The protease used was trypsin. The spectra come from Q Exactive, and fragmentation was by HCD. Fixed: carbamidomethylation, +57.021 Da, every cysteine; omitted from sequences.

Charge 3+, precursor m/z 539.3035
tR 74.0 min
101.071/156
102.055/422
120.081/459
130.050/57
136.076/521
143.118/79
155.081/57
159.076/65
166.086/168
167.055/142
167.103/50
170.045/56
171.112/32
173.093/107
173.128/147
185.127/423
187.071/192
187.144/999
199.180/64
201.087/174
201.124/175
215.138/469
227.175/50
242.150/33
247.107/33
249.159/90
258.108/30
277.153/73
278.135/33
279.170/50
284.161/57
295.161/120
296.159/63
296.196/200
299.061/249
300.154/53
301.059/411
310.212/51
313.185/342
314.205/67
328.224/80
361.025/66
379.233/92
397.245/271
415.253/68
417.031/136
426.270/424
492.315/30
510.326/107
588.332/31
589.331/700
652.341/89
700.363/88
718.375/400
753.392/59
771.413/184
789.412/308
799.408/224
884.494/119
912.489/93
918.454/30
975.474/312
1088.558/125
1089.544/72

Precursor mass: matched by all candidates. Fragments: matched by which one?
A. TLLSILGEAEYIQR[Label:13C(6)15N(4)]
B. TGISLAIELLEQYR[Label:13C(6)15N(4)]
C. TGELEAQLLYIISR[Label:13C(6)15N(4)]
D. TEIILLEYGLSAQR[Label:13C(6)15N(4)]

A, which is TLLSILGEAEYIQR[Label:13C(6)15N(4)].

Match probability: 0.99
Annotation:
- 185.127: y1 +R[Label:13C(6)15N(4)]
- 313.185: y2 +Q
- 426.270: y3 +I
- 589.331: y4 +Y
- 718.375: y5 +E
- 789.412: y6 +A
- 918.454: y7 +E
- 975.474: y8 +G
- 1088.558: y9 +L
- 215.138: b2 +TL
- 328.224: b3 +L
- 415.253: b4 +S
- 296.159: y2-NH3
- 700.363: y5-H2O
- 310.212: b3-H2O
- 397.245: b4-H2O
- 510.326: b5-H2O
- 187.144: a2
- 143.118: int(LG-CO)
- 159.076: int(GE-CO)
- 171.112: int(LG)
- 173.093: int(EA-CO)
- 173.128: int(LS-CO)
- 187.071: int(GE)
- 199.180: int(LL-CO)
- 201.087: int(EA)
- 201.124: int(LS)
- 227.175: int(LL)
- 242.150: int(IQ)
- 249.159: int(YI-CO)
- 258.108: int(GEA)
- 277.153: int(YI)
- 296.196: int(LLS-H2O)
- 300.154: int(LGE)
- 314.205: int(LLS)
- 101.071: imm Q
- 102.055: imm E
- 136.076: imm Y